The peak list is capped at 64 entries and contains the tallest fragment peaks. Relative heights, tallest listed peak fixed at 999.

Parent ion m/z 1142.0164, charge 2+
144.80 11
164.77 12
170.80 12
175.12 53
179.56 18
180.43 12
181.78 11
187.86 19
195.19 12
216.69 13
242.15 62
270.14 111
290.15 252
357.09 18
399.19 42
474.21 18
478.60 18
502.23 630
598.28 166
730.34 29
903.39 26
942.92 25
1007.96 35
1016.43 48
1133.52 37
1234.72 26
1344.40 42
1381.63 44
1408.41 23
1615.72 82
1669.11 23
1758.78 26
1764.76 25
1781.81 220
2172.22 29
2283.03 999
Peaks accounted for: 2283.03 (p); 502.23 (y4); 290.15 (y2); 1781.81 (b18); 598.28 (b6); 270.14 (b3); 242.15 (a3); 175.12 (y1); 1016.43 (y9); 399.19 (b4); 730.34 (y6); 942.92 (y18++)
Possible identities: {"[Acetyl]-AGVEQAASFGGHLNGDLDPDDR": "90%"}
Theoretical neutral mass: 2282.0200 Da | Mass error: -0.8 ppm | Intensity explained: 82% | Bond coverage: 8 of 21 | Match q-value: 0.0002 | Protein: Methionine aminopeptidase 2 (Metap2, O08663) | Position in protein: 2-23 | Species: Mus musculus | Neutral mass: 2282.018 Da | Order taken from the database: A1-V3, Q5-A6, A7-L13, N14-D16, L17-D18, P19-D20

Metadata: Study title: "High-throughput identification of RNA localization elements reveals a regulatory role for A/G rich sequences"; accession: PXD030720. Sample origin: Mus musculus. Experimental condition: material: RNA pull-down eluate from differentiated neuronal cell lysate; extract: desthiobiotinylated RNA affinity purification. Proteolysis: trypsin. For these measurements the instrument was Q Exactive HF. Peaks come from MaxQuant's processed lists, in which most multiply charged fragments are given as 1+.